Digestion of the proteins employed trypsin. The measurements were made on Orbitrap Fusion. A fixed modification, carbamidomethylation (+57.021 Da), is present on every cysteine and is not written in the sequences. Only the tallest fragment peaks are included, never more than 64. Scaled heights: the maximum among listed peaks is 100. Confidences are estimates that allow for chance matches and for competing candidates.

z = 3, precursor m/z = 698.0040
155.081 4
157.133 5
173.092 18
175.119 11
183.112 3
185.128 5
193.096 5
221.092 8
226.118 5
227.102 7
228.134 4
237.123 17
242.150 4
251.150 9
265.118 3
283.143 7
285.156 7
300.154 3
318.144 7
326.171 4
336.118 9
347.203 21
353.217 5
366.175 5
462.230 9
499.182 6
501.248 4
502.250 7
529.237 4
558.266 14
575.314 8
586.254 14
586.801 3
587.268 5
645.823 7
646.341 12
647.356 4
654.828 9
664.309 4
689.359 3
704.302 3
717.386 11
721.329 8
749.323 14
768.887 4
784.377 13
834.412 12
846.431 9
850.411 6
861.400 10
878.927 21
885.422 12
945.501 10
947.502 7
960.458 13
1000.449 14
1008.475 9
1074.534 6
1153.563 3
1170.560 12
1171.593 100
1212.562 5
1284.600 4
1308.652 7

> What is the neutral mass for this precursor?
Multiplying (m/z − 1.00728) by 3 gives a neutral mass of 2090.990 Da.

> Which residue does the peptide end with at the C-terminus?
R, that is, arginine.

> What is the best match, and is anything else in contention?
ATYGYDLHPEVEAALDTAR
Chance of being right: 0.99

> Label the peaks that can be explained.
ion	m/z
y1 +R	175.119
y3 +TA	347.203
y4 +D	462.230
y5 +L	575.314
y7 +AA	717.386
y8 +E	846.431
y9 +V	945.501
y10 +E	1074.534
y11 +P	1171.593
y12 +H	1308.652
y12(2+)	654.828
y14(2+) +DL	768.887
y15(2+) +Y	850.411
y16(2+) +G	878.927
y17(2+) +Y	960.458
b2 +AT	173.092
y12-18(2+)	645.823
b2-18	155.081
b3-18	318.144
b9-18	1000.449
internal AL-28	157.133
internal AL	185.128
internal YG-28	193.096
internal YG	221.092
internal PE	227.102
internal TY-28	237.123
internal LH	251.150
internal TY	265.118
internal VEA	300.154
internal PEV	326.171
internal GYD	336.118
internal DLH	366.175
internal YGYD	499.182
internal YDLH	529.237

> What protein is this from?
Amidase family protein (SPO2938, Q5LPB0, Ruegeria pomeroyi), residues 270 to 288.

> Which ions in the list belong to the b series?
b2.